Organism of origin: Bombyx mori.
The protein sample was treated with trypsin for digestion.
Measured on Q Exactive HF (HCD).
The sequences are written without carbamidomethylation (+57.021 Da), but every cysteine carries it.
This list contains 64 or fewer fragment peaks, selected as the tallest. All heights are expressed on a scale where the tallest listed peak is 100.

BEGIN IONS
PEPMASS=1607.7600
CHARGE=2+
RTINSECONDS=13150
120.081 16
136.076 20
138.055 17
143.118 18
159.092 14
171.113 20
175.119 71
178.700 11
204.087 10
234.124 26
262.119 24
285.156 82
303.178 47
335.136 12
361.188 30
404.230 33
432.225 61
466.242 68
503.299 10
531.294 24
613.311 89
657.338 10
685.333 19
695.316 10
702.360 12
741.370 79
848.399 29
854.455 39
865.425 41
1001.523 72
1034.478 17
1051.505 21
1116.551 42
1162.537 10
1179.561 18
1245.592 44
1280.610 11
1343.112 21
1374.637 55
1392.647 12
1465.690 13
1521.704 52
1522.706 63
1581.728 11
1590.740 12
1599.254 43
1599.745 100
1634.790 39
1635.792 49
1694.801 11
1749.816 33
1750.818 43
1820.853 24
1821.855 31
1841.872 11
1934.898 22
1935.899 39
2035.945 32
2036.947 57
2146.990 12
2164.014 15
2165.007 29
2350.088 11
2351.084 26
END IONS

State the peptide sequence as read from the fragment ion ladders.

A neutral mass of 3213.505 Da follows from the precursor at m/z 1607.7600 with charge 2+.

Here is the y series, read from the C-terminus and starting from water plus a proton (19.018):
y1 175.119: +156.101 = R
y2 303.178: +128.059 = Q
y3 466.242: +163.064 = Y
y4 613.311: +147.069 = F
y5 741.370: +128.059 = Q
y6 854.455: +113.085 = L/I
y7 1001.523: +147.068 = F
y8 1116.551: +115.028 = D
y9 1245.592: +129.041 = E
y10 1374.637: +129.045 = E
y11 1521.704: +147.067 = F
y12 1634.790: +113.086 = L/I
y13 1749.816: +115.026 = D
y14 1820.853: +71.037 = A
y15 1934.898: +114.045 = N
y16 2035.945: +101.047 = T
y17 2164.014: +128.069 = Q
y18 2350.088: +186.074 = W
Interval from the last y ion to the full peptide (MH+): 864.42 = a gap, not read here

b ladder from the N-terminus, baseline proton = 1.007:
b2 171.113: +170.106 = a gap that could be A + V, or G + L/I
b3 285.156: +114.043 = N
b4 432.225: +147.069 = F
b5 531.294: +99.069 = V
b7 702.360: +171.066 = a gap that could be G + N
b8 865.425: +163.065 = Y
b9 1051.505: +186.080 = W
b10 1179.561: +128.056 = Q
b11 1280.610: +101.049 = T
b13 1465.690: +185.080 = a gap that could be A + N, or G + Q

These singly charged ions give only part of the sequence: (170.106 Da)NFV(171.066 Da)YWQTNADLFEEDFLQFYQR. Any L could be I.

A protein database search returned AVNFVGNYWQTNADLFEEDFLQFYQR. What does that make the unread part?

AV weighs 170.106, for the gap of 170.106.
GN weighs 171.064, for the gap of 171.066.
Peptide mass: 3213.483 Da (calculated).

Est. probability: 99%
Assignments: 120.08 [imm. F]; 136.08 [imm. Y]; 143.12 [a(2)]; 159.09 [imm. W]; 171.11 [b(2)]; 175.12 [y(1)]; 234.12 [NF-CO internal]; 262.12 [NF internal]; 285.16 [b(3)]; 303.18 [y(2)]; 335.14 [GNY internal]; 361.19 [VNF internal]; 404.23 [a(4)]; 432.23 [b(4)]; 466.24 [y(3)]; 503.30 [a(5)]; 531.29 [b(5)]; 613.31 [y(4)]; 685.33 [b(7)-NH3]; 702.36 [b(7)]; 741.37 [y(5)]; 848.40 [b(8)-NH3]; 854.46 [y(6)]; 865.43 [b(8)]; 1001.52 [y(7)]; 1034.48 [b(9)-NH3]; 1051.51 [b(9)]; 1116.55 [y(8)]; 1162.54 [b(10)-NH3]; 1179.56 [b(10)]; 1245.59 [y(9)]; 1280.61 [b(11)]; 1374.64 [y(10)]; 1465.69 [b(13)]; 1521.70 [y(11)]; 1522.71 [y(24)²⁺]; 1599.25 [parent-NH3²⁺]; 1599.75 [parent-NH3²⁺ M+1]; 1634.79 [y(12)]; 1635.79 [y(12) M+1]; 1749.82 [y(13)]; 1750.82 [y(13) M+1]; 1820.85 [y(14)]; 1821.86 [y(14) M+1]; 1934.90 [y(15)]; 1935.90 [y(15) M+1]; 2035.95 [y(16)]; 2036.95 [y(16) M+1]; 2146.99 [y(17)-NH3]; 2164.01 [y(17)]; 2165.01 [y(17) M+1]; 2350.09 [y(18)]; 2351.08 [y(18) M+1]